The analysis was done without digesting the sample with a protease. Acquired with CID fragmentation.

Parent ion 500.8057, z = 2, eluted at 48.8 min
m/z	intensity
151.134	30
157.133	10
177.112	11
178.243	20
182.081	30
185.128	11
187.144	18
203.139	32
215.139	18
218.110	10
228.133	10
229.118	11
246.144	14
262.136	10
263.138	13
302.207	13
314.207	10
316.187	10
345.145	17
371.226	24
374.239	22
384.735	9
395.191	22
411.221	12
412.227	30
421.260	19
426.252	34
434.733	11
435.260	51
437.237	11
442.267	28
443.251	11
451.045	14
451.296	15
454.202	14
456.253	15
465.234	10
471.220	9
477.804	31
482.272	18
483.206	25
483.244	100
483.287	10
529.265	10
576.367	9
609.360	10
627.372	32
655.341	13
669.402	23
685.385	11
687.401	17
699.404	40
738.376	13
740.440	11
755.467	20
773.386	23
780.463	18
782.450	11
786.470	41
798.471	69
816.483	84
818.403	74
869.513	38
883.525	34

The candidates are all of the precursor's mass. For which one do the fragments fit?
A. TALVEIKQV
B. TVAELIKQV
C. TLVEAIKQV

Answer: C
A count of matched b and y ions gives 6 for A, 6 for B and 11 for C.

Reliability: 99%
Annotation:
187.14,a2
215.14,b2
228.13,y2-H2O
229.12,y2-NH3
246.14,y2
314.21,b3
374.24,y3
384.74,y7-H2O++
442.27,b8++
443.25,b4
609.36,b6-H2O
627.37,b6
687.40,y6
755.47,b7
786.47,y7
883.53,b8